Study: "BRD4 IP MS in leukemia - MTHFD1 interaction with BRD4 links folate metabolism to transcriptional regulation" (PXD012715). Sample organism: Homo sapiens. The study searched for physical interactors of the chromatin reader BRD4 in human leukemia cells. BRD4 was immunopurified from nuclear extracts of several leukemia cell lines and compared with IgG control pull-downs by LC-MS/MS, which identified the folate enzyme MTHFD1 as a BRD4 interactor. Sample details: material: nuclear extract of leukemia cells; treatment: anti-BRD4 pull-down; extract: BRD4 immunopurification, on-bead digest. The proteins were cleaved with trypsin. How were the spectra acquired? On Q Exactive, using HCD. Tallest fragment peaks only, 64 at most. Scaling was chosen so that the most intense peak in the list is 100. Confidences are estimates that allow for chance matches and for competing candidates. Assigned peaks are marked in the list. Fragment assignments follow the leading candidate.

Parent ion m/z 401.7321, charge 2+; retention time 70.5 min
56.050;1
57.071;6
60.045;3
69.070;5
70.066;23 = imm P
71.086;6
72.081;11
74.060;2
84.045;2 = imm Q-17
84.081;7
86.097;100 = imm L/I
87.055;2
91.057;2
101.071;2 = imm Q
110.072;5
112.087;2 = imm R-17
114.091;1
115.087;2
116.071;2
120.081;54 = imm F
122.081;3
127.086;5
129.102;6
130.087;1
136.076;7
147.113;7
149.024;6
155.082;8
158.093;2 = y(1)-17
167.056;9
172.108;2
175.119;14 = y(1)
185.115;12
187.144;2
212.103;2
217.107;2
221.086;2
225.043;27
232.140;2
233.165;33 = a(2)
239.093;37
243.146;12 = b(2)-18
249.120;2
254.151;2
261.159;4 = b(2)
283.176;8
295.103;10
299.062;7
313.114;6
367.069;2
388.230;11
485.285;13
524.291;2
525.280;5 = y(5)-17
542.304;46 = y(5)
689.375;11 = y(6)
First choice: LFPQAAR (prob. 65%)
Measured neutral mass: 801.450 Da